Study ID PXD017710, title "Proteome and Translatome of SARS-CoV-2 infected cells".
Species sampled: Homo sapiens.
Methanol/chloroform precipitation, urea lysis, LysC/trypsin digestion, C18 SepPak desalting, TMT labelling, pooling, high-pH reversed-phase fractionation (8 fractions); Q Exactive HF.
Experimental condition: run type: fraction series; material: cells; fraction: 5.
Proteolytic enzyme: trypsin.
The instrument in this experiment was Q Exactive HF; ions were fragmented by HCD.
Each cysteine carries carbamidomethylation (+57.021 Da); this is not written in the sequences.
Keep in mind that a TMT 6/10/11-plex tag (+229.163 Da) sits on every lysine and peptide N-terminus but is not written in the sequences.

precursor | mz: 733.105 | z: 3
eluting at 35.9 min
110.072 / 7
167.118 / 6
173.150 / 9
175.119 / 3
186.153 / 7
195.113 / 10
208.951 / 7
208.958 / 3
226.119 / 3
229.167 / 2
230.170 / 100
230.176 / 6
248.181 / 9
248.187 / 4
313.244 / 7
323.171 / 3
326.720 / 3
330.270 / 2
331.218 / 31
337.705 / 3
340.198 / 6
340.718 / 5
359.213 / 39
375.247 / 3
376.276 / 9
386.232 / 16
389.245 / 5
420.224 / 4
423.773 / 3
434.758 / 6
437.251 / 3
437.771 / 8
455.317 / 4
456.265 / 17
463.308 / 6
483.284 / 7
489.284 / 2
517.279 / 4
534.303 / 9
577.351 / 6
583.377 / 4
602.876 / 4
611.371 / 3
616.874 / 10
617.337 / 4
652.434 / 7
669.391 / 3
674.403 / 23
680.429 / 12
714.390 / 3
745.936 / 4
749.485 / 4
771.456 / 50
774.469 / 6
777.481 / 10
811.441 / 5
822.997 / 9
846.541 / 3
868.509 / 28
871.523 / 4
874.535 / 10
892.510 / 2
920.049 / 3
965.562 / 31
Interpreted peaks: 167.118 (internal PP-CO) | 195.113 (internal PP) | 226.119 (internal PQ) | 230.170 (tag ion) | 323.171 (internal PPQ) | 331.218 (a1) | 337.705 (y4++) | 359.213 (b1) | 376.276 (y1) | 386.232 (y5++) | 420.224 (internal PPPQ) | 434.758 (y6++) | 455.317 (internal KP) | 456.265 (b2) | 463.308 (y2) | 483.284 (y7++) | 517.279 (internal PPPPQ) | 577.351 (y3) | 583.377 (internal PQK) | 616.874 (b7++) | 674.403 (y4) | 680.429 (internal PPQK) | 771.456 (y5) | 774.469 (y10++) | 777.481 (internal PPPQK) | 822.997 (y11++) | 868.509 (y6) | 871.523 (y12++) | 874.535 (internal PPPPQK) | 920.049 (y13++) | 965.562 (y7)
Best match: EPPPPQKPPPPNSK
Assignment confidence: secure, 99%
Other possibilities: none
Formula: C93[13C]12H168N21[15N]3O26; Calculated monoisotopic mass: 2196.2875 Da; Share of listed intensity explained: 75%; Backbone bonds with an ion: 11 of 13; Protein's organism: Homo sapiens; Residues the ladder does not order: P5-K7